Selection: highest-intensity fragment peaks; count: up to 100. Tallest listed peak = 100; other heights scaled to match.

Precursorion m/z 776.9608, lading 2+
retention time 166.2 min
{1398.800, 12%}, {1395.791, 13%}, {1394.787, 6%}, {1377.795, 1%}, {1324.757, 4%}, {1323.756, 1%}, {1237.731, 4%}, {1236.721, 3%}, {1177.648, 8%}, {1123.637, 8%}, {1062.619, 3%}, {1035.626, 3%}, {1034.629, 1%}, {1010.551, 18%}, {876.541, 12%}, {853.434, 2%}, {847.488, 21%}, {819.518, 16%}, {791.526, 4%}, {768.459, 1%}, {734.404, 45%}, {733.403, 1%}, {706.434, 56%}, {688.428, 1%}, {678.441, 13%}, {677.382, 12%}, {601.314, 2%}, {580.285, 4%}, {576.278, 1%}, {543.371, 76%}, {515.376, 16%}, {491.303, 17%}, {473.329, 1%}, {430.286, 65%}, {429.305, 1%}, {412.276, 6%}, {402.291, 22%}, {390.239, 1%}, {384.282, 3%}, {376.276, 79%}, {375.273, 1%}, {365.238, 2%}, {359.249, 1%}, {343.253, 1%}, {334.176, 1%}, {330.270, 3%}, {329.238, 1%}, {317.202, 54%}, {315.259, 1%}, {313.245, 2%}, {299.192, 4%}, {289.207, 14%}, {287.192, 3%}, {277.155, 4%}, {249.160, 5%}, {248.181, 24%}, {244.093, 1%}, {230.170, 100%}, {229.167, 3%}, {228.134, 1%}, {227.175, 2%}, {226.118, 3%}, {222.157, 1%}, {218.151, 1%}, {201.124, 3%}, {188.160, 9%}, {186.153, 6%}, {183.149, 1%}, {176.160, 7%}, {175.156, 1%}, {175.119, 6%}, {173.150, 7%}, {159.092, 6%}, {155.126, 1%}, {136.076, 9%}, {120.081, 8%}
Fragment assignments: 376.276 is y1 +K[+229.1629], 491.303 is y2 +D, 677.382 is y3 +W, 734.404 is y4 +G, 847.488 is y5 +I, 1010.551 is y6 +Y, 1123.637 is y7 +L, 1236.721 is y8 +L, 317.202 is b1 +[+229.1629]-S, 430.286 is b2 +L, 543.371 is b3 +L, 706.434 is b4 +Y, 819.518 is b5 +I, 876.541 is b6 +G, 1062.619 is b7 +W, 1177.648 is b8 +D, 359.249 is y1-NH3, 412.276 is b2-H2O, 688.428 is b4-H2O, 289.207 is a1, 402.291 is a2, 515.376 is a3, 678.441 is a4, 791.526 is a5, 1034.629 is a7, 227.175 is int. LL, 249.160 is int. LY-CO, 277.155 is int. LY, 334.176 is int. YIG, 390.239 is int. LLY, 136.076 is Y immonium, 159.092 is W immonium, 230.170 is tag ion, 1237.731 is y8 iso1
Top hit: [+229.1629]-SLLYIGWDK[+229.1629] (very strong)
Formula: C69[13C]8H119N13[15N]2O18; Calculated mass: 1551.9067 Da; Precursor error: +0.2 ppm; Explained intensity: 82%; Backbone bonds with an ion: 8 of 8; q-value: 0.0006; Organism: Homo sapiens; Cleavage: one end was not made by the enzyme; Order not shown by the fragments: none

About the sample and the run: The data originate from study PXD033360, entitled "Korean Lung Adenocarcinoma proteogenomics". The sample is from Homo sapiens. Sample details: material: lung tissue; clinical group: never-smoker lung adenocarcinoma without EGFR or ALK alteration; extract: tryptic peptides, high-pH reversed-phase fraction, global proteome; fraction: 2. Protease used: trypsin. The measurements used Q Exactive as the mass spectrometer and HCD for fragmentation.